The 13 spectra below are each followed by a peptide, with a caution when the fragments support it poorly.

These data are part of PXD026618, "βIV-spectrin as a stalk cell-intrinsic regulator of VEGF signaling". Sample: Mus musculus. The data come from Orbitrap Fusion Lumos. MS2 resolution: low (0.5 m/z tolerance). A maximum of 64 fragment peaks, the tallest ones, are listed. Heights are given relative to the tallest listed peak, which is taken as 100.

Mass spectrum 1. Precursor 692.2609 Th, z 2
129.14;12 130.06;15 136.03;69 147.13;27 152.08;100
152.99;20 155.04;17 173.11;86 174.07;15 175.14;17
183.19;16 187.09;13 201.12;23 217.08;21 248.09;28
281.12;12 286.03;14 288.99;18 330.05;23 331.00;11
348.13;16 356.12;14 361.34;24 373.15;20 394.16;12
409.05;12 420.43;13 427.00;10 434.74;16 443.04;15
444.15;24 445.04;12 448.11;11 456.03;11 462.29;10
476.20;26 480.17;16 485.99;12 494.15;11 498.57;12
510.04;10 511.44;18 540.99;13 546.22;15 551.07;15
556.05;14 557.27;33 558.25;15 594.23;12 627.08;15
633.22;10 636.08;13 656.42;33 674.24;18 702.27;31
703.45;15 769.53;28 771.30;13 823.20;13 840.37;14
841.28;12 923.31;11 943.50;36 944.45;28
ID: unidentified
Neutral mass: 1382.507 Da

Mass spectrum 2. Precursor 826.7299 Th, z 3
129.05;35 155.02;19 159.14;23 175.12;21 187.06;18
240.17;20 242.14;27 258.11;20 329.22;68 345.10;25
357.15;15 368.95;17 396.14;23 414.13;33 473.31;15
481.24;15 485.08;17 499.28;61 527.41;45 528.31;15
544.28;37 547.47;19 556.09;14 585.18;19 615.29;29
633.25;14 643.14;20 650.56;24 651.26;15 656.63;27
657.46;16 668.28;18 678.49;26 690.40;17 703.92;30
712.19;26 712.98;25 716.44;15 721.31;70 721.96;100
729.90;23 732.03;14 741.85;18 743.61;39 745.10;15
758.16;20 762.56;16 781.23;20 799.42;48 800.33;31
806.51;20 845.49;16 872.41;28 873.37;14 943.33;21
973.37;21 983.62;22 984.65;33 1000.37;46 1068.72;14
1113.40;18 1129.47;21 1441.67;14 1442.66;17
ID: KEQAQM[Oxidation]LQTM[Oxidation]QEQEQAAQGLR (near certain)
Calculated monoisotopic mass: 2477.1639 Da | Protein's organism: Mus musculus | Neutral mass: 2477.168 Da | Residues whose order the peaks leave open: K1-E2, Q3-Q5, M6-L7, T9-Q11, E14-Q15, G19-L20
Labelled peaks:
- 175.12: y1
- 345.10: y3
- 473.31: y4
- 544.28: y5
- 615.29: y6
- 872.41: y8
- 1000.37: y9
- 1129.47: y10
- 258.11: b2
- 585.18: b5
- 845.49: b7
- 973.37: b8
- 240.17: b2-H2O
- 873.37: y8 M+1

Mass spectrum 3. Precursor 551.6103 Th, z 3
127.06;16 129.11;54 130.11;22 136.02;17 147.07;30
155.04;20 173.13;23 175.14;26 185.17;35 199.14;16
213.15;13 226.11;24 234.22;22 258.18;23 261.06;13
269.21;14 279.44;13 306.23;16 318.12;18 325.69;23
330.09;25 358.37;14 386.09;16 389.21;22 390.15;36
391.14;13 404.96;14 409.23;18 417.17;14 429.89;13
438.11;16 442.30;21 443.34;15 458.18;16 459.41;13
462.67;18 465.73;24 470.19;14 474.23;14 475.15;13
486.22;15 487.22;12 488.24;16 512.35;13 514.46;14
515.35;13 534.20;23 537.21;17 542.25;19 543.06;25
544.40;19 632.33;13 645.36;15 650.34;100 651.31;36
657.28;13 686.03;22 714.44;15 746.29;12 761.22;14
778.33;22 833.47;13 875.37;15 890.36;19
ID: KM[Oxidation]NM[Oxidation]LAGPQPYGVSK (near certain)
Calculated monoisotopic mass: 1651.8062 Da | Protein's organism: Mus musculus | Neutral mass: 1651.809 Da | Residues whose order the peaks leave open: K1-M4, L5-Q9, P10-V13
Labelled peaks:
- 147.07: y1
- 234.22: y2
- 650.34: y6
- 537.21: b4
- 269.21: b4(2+)
- 129.11: y1-H2O
- 325.69: b5(2+) or y6(2+)
- 438.11: b8(2+) or y8(2+)
- 778.33: b7 or y7
- 875.37: b8 or y8
- 136.02: Y immonium
- 651.31: y6 M+1

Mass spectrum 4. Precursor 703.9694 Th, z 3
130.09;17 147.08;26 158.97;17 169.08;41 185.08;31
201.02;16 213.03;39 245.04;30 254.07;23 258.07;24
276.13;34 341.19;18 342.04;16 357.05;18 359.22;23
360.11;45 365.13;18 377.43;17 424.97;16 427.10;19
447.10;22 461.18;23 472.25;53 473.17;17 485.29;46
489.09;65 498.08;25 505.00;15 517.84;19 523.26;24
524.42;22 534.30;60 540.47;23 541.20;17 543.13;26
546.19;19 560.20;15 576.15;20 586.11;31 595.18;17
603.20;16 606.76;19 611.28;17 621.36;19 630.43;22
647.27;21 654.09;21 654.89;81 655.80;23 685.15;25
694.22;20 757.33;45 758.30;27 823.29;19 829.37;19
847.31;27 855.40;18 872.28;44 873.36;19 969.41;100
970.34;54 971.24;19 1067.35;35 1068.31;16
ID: ASLSPM[Oxidation]DEPVPDSES[Phospho]PVEK (near certain)
Calculated monoisotopic mass: 2108.8861 Da | Protein's organism: Mus musculus | Neutral mass: 2108.886 Da | Residues whose order the peaks leave open: A1-S2, L3-S4, P5-M6, D7-E8, P9-V10, S13-S15, P16-V17
Labelled peaks:
- 147.08: y1
- 276.13: y2
- 472.25: y4
- 855.40: y7
- 970.34: y8
- 1067.35: y9
- 534.30: y9(2+)
- 158.97: b2
- 359.22: b4
- 603.20: b6
- 847.31: b8
- 130.09: y1-NH3
- 258.07: y2-H2O
- 541.20: y5-H3PO4
- 757.33: y7-H3PO4
- 872.28: y8-H3PO4
- 485.29: y9-H3PO4(2+)
- 254.07: b3-H2O
- 341.19: b4-H2O
- 829.37: b8-H2O
- 473.17: y4 M+1
- 758.30: y7-H3PO4 M+1
- 873.36: y8-H3PO4 M+1
- 971.24: y8 M+1
- 1068.31: y9 M+1

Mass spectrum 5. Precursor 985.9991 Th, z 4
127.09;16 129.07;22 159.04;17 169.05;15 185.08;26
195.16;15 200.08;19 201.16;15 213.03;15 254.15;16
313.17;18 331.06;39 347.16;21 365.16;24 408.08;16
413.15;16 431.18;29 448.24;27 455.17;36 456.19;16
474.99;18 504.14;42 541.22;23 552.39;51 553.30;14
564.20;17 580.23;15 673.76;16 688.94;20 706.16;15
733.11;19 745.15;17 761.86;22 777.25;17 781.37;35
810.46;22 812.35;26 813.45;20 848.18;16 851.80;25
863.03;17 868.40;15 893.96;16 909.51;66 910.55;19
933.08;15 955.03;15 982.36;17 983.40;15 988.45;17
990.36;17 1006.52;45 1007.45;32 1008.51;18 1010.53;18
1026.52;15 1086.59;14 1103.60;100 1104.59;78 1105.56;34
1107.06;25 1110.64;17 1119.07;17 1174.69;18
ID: no confident match
Neutral mass: 3939.967 Da

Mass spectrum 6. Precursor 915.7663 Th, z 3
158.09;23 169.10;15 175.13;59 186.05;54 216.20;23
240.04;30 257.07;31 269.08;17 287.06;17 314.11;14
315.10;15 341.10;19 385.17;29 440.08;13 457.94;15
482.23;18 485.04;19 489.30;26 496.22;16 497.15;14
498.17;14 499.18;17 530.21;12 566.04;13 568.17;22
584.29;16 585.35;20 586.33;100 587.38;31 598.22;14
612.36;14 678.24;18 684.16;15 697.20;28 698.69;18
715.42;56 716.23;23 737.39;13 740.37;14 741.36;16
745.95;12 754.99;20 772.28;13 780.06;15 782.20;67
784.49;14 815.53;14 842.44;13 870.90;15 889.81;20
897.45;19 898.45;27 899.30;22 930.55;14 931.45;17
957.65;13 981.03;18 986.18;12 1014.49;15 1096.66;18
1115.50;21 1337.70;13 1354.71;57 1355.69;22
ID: no confident match
Neutral mass: 2744.277 Da

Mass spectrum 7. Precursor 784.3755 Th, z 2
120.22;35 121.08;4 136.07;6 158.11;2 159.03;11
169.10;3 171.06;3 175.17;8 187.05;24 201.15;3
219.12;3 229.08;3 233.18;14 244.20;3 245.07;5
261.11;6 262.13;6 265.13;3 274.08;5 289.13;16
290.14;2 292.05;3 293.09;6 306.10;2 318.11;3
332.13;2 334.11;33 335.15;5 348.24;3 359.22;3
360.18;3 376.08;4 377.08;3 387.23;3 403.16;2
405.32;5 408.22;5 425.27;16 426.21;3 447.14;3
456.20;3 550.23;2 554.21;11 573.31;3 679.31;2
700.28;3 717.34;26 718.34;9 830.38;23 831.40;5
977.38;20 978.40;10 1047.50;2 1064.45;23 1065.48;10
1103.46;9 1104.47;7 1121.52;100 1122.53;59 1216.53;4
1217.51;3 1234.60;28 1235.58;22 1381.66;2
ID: MEAVAAM[Oxidation]SDAERLR as its M+2 isotope (near certain)
Calculated monoisotopic mass: 1564.7338 Da | Neutral mass: 1566.736 Da (M+2 peak) | Residues whose order the peaks leave open: M1-E2, V4-A5, A6-L13
Labelled peaks:
- 175.17: y1
- 1064.45: y9
- 1234.60: y11
- 261.11: b2
- 332.13: b3
- 158.11: y1-NH3
- 1047.50: y9-NH3
- 1216.53: y11-H2O
- 233.18: a2
- 403.16: a4
- 1065.48: y9 M+1
- 1235.58: y11 M+1

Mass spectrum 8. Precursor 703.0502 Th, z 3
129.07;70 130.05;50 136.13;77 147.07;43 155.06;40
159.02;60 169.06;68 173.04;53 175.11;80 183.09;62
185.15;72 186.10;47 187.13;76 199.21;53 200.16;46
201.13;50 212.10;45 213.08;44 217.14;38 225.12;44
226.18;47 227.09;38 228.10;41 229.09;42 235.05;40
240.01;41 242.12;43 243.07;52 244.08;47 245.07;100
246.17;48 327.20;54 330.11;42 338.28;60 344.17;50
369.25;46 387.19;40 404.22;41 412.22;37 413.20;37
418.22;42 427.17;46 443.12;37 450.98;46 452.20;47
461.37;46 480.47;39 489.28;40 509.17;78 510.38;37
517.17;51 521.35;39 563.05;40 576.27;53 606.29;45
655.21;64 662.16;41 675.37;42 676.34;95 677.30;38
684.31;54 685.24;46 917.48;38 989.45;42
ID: SHILPQPM[Oxidation]VVADLLGDSAVK as its M+1 isotope (near certain)
Calculated monoisotopic mass: 2105.1191 Da | Protein's organism: Mus musculus | Neutral mass: 2106.129 Da (M+1 peak) | Residues whose order the peaks leave open: S1-H2, L4-Q6, P7-A11, D12-L14, G15-D16, S17-V19
Labelled peaks:
- 147.07: y1
- 404.22: y4
- 576.27: y6
- 917.48: y9
- 225.12: b2
- 338.28: b3
- 676.34: b6
- 677.30: b6 M+1

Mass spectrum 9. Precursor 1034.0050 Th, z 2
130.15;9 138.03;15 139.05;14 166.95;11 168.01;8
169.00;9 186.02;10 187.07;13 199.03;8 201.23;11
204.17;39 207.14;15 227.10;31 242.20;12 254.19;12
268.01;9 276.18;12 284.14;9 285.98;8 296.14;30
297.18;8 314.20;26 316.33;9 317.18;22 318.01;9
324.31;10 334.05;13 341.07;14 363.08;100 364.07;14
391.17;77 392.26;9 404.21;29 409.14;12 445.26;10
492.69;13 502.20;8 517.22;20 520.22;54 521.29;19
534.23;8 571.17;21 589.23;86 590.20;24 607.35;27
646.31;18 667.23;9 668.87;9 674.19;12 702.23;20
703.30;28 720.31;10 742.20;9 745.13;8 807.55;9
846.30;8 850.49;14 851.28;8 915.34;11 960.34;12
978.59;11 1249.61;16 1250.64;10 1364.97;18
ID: [Ammonia-loss]-QLS[Phospho]PESLGTLQFGELSLGK (likely); else [Ammonia-loss]-QLSPES[Phospho]LGTLQFGELSLGK (long shot)
The peaks do not settle the modification site.
Protein's organism: Mus musculus | Neutral mass: 2065.995 Da
Labelled peaks (best match):
- 204.17: y2
- 317.18: y3
- 404.21: y4
- 517.22: y5
- 646.31: y6
- 703.30: y7
- 850.49: y8
- 1249.61: y12
- 186.02: y2-H2O
- 187.07: y2-NH3
- 207.14: b2-H2O
- 391.17: b4-H3PO4
- 520.22: b5-H3PO4
- 607.35: b6-H3PO4
- 720.31: b7-H3PO4
- 978.59: y9 or y18(2+)
- 521.29: b5-H3PO4 M+1
- 1250.64: y12 M+1

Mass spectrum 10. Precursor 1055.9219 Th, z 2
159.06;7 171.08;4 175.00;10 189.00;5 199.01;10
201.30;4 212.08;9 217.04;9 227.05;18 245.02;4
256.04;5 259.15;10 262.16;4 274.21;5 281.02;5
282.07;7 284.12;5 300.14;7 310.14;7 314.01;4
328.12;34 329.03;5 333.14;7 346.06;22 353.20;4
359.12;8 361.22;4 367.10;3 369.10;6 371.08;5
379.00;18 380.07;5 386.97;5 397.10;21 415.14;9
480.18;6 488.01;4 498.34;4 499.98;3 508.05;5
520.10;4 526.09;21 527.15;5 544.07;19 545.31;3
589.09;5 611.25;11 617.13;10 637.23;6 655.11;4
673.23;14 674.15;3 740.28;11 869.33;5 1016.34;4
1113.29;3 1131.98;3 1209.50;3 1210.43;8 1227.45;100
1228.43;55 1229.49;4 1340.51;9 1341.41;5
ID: [Acetyl]-SDTS[Phospho]EEIPNFEEMFASR (very likely); else [Acetyl]-S[Phospho]DTSEEIPNFEEMFASR (long shot)
The peaks do not settle the modification site.
Calculated monoisotopic mass: 2109.8238 Da | Protein's organism: Mus musculus | Neutral mass: 2109.829 Da | Residues whose order the peaks leave open: S1-D2, S4-E6, P8-N9
Labelled peaks (best match):
- 175.00: y1
- 262.16: y2
- 333.14: y3
- 480.18: y4
- 611.25: y5
- 740.28: y6
- 869.33: y7
- 1016.34: y8
- 1227.45: y10
- 1340.51: y11
- 245.02: b2
- 346.06: b3
- 1209.50: y10-H2O
- 1210.43: y10-NH3
- 227.05: b2-H2O
- 328.12: b3-H2O
- 415.14: b4-H3PO4
- 544.07: b5-H3PO4
- 673.23: b6-H3PO4
- 217.04: a2
- 674.15: b6-H3PO4 M+1
- 1228.43: y10 M+1
- 1341.41: y11 M+1

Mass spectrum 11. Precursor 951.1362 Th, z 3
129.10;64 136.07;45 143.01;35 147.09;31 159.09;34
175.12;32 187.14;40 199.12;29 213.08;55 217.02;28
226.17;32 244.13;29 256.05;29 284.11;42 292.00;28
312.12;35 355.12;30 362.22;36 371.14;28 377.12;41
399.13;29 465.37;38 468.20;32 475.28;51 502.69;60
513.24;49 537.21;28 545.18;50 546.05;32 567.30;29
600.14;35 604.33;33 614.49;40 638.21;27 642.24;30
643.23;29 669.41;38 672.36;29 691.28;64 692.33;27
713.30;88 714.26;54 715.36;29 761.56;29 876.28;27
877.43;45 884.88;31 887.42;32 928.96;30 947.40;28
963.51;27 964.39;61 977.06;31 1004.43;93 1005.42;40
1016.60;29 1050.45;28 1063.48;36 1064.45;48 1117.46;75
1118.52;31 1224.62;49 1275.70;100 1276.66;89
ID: APGESSAISM[Oxidation]GIVSVSSPDVSSVSELTNK (near certain)
Calculated monoisotopic mass: 2850.3804 Da | Protein's organism: Mus musculus | Neutral mass: 2850.387 Da | Residues whose order the peaks leave open: A1-G3, S5-A7, S9-M10, V13-S17, P18-D19, S22-V23, T27-N28
Labelled peaks:
- 147.09: y1
- 362.22: y3
- 475.28: y4
- 604.33: y5
- 691.28: y6
- 877.43: y8
- 964.39: y9
- 1063.48: y10
- 1275.70: y12
- 638.21: y12(2+)
- 226.17: b3
- 355.12: b4
- 600.14: b7
- 713.30: b8
- 947.40: b10
- 1004.43: b11
- 1117.46: b12
- 129.10: y1-H2O
- 244.13: y2-NH3
- 692.33: y6 M+1
- 1005.42: b11 M+1
- 1118.52: b12 M+1
- 1276.66: y12 M+1

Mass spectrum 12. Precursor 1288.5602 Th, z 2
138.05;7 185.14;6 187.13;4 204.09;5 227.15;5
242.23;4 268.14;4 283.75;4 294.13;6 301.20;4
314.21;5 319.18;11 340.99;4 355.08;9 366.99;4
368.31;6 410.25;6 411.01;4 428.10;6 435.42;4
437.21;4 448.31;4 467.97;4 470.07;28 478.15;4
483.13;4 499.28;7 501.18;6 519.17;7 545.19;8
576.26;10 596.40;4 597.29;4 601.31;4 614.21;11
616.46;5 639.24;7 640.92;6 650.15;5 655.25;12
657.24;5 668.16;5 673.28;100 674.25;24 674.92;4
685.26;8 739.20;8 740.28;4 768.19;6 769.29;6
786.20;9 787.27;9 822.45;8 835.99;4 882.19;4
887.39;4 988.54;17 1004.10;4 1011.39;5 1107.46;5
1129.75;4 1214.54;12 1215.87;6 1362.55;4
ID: APSENWAM[Oxidation]EGGTDPETTLPGAEDGK (near certain)
Calculated monoisotopic mass: 2575.1020 Da | Protein's organism: Mus musculus | Neutral mass: 2575.106 Da | Residues whose order the peaks leave open: A1-N5, A7-D13, P14-E15, G24-K25
Labelled peaks:
- 204.09: y2
- 319.18: y3
- 448.31: y4
- 519.17: y5
- 576.26: y6
- 673.28: y7
- 786.20: y8
- 887.39: y9
- 988.54: y10
- 1214.54: y12
- 499.28: b5
- 685.26: b6
- 1362.55: b13
- 187.13: y2-NH3
- 301.20: y3-H2O
- 501.18: y5-H2O
- 655.25: y7-H2O
- 769.29: y8-NH3
- 668.16: b6-NH3
- 739.20: b7-NH3
- 657.24: a6
- 674.25: y7 M+1
- 740.28: b7-NH3 M+1

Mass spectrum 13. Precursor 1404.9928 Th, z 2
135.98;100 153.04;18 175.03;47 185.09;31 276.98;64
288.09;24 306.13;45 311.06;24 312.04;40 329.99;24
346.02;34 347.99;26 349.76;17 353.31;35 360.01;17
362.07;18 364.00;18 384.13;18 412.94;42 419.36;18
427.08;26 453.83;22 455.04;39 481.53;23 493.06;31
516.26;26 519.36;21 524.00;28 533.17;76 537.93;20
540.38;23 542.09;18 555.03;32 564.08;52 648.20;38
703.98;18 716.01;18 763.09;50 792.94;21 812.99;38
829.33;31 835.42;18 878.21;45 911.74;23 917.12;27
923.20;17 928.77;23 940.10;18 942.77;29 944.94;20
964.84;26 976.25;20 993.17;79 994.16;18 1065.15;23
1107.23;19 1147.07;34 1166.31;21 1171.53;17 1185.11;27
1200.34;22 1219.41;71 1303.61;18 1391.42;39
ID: M[Oxidation]ESEAGADDS[Phospho]AEEGDLLDDDDNEDR (very likely); else M[Oxidation]ES[Phospho]EAGADDSAEEGDLLDDDDNEDR (long shot)
The peaks do not settle the modification site.
Calculated monoisotopic mass: 2807.9713 Da | Protein's organism: Mus musculus | Neutral mass: 2807.971 Da | Residues whose order the peaks leave open: M1-E2, G6-E13, G14-D15, N22-D24
Labelled peaks (best match):
- 175.03: y1
- 533.17: y4
- 648.20: y5
- 763.09: y6
- 878.21: y7
- 993.17: y8
- 1219.41: y10
- 1391.42: y12
- 276.98: b2
- 364.00: b3
- 493.06: b4
- 564.08: b5
- 976.25: y8-NH3
- 346.02: b3-H2O
- 994.16: y8 M+1